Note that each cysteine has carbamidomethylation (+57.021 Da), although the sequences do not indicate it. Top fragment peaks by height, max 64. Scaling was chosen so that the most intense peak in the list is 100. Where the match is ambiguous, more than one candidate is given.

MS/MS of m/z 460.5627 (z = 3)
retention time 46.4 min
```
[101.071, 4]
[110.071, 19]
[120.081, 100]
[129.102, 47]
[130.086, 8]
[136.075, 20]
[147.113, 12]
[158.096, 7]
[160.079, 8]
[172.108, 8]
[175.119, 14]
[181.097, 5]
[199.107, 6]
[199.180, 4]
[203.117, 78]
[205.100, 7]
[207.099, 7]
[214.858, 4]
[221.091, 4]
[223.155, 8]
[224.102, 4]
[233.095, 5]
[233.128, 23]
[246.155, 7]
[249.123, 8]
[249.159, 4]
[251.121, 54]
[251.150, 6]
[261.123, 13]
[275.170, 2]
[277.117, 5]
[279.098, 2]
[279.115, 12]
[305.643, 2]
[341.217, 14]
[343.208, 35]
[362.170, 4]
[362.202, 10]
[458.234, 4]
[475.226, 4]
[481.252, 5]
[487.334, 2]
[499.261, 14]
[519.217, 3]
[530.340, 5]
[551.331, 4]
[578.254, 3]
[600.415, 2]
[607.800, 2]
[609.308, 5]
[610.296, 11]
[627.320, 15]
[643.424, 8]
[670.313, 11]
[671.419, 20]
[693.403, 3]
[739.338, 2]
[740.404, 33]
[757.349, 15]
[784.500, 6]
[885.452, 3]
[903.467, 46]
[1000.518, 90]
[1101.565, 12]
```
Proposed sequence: FMTPYIQHSQK (firm)
Modified residues: none; Chemical formula: C63H94N16O17S; Monoisotopic mass: 1378.6704 Da; Intensity explained: 65%; Bond coverage: 9 of 10; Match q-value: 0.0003; Stretches of unproven order: F1-M2
Ions assigned: y1 (147.113), y2 (275.170), y3 (362.202), y4 (499.261), y5 (627.320), y6 (740.404), y7 (903.467), y8 (1000.518), y9 (1101.565), b2 (279.115), y1-H2O (129.102), y1-NH3 (130.086), y4-H2O (481.252), y5-H2O (609.308), y5-NH3 (610.296), y7-H2O (885.452), y10-H2O++ (607.800), a2 (251.121), int. TP-H2O (181.097), int. TP (199.107), int. MT-CO (205.100), int. MT (233.095), int. PY-CO (233.128), int. PY (261.123), int. TPY (362.170), imm. Q (101.071), imm. H (110.071), imm. F (120.081), imm. Y (136.075)

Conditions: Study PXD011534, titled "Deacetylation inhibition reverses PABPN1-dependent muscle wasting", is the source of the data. This one is from Mus musculus. The study asks how reduced PABPN1 levels cause muscle wasting by comparing proteome and acetylome of mouse muscles expressing shRNA against PABPN1 with control muscles. Acetylated peptides were enriched with anti-acetyl-lysine beads and analysed alongside total proteomes. Experimental condition: genotype: PABPN1 knockdown (shRNA); extract: acetyl-lysine peptide enrichment. The protease here was trypsin. The measurements were made on Q Exactive.